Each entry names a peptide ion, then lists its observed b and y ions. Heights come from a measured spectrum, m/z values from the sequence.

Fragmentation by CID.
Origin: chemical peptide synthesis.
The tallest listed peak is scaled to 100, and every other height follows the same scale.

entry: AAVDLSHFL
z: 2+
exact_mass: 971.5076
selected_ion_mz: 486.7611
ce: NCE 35
m_z: [731.372, 415.724, 421.214, 830.441, 503.261, 416.229, 470.261, 242.150, 616.345, 694.352, 357.177, 279.170, 841.420, 451.243, 557.293, 143.081, 347.680, 901.478]
int: [100, 89, 85, 72, 70, 56, 52, 34, 32, 28, 26, 22, 22, 13, 13, 8, 2, 2]
assignment: ["y6", "y7^2", "b8^2", "y7", "y4", "y3", "b5", "b3", "y5", "b7", "b4", "y2", "b8", "y8^2", "b6", "b2", "b7^2", "y8"]

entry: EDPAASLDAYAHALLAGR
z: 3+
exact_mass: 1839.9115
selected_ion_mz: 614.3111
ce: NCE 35
m_z: [679.365, 635.849, 799.347, 714.883, 579.307, 416.262, 521.793, 750.402, 808.479, 486.275, 245.077, 404.743, 484.204, 571.236, 303.178, 369.224, 529.346]
int: [100, 43, 33, 29, 11, 6, 6, 6, 6, 4, 3, 3, 3, 3, 1, 1, 1]
assignment: ["y13^2", "y12^2", "b8", "y14^2", "y11^2", "y4", "y10^2", "y15^2", "y8", "y9^2", "b2", "y8^2", "b5", "b6", "y3", "y7^2", "y5"]

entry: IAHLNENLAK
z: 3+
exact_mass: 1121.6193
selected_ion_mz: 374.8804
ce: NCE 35
m_z: [505.275, 445.277, 331.234, 218.150, 322.187, 396.704, 339.682, 469.756, 147.113, 488.764, 275.161, 453.246, 574.320, 401.227, 549.314, 344.685, 435.271, 678.357, 792.400, 185.128, 223.142, 688.362, 801.446]
int: [100, 15, 13, 8, 8, 8, 7, 6, 5, 5, 4, 4, 4, 3, 3, 2, 2, 2, 2, 1, 1, 1, 1]
assignment: ["y9^2", "y4", "y3", "y2", "b3", "b7^2", "b6^2", "y8^2", "y1", "b9^2", "b5^2", "b8^2", "y5", "y7^2", "b5", "y6^2", "b4", "b6", "b7", "b2", "y4^2", "y6", "y7"]

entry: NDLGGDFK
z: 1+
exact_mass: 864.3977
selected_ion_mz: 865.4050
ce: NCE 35
m_z: [636.335, 572.231, 343.161, 523.251, 294.181, 719.299, 751.362, 409.208, 466.230, 400.183]
int: [100, 24, 13, 12, 11, 11, 6, 3, 3, 1]
assignment: ["y6", "b6", "b3", "y5", "y2", "b7", "y7", "y3", "y4", "b4"]